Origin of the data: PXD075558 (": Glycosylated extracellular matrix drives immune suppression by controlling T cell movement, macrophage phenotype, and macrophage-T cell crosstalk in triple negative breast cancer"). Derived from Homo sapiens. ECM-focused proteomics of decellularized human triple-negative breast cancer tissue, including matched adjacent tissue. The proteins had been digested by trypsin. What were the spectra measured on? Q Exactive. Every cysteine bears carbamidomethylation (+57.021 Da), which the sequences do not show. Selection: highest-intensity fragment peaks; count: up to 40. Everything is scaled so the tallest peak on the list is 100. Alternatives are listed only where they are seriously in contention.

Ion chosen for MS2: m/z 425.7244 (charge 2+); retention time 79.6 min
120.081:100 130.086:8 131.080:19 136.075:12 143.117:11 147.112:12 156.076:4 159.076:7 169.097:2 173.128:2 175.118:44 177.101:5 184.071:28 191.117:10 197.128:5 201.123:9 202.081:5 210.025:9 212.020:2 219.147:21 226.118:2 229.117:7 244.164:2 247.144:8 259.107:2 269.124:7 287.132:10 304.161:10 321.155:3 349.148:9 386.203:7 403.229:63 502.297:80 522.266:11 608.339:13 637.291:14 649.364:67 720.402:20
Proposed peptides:
#1 NSFVVER (prob. 0.99)
Modified residues: none; Calculated monoisotopic mass: 849.4345 Da; Matched intensity: 72%; Bond coverage: 5 of 6; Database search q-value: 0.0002; Protein match: Signal transducer and activator of transcription 4 (STAT4, Q14765); Residues: 314-320; Organism: Homo sapiens; Precursor neutral mass: 849.434 Da
Annotation: 175.12 -> y1, 304.16 -> y2, 403.23 -> y3, 502.30 -> y4, 649.36 -> y5, 202.08 -> b2, 349.15 -> b3, 287.13 -> y2-NH3, 386.20 -> y3-NH3, 184.07 -> b2-H2O, 321.16 -> a3, 201.12 -> internal-VE-CO, 219.15 -> internal-FV-CO, 229.12 -> internal-VE, 247.14 -> internal-FV, 120.08 -> Imm-F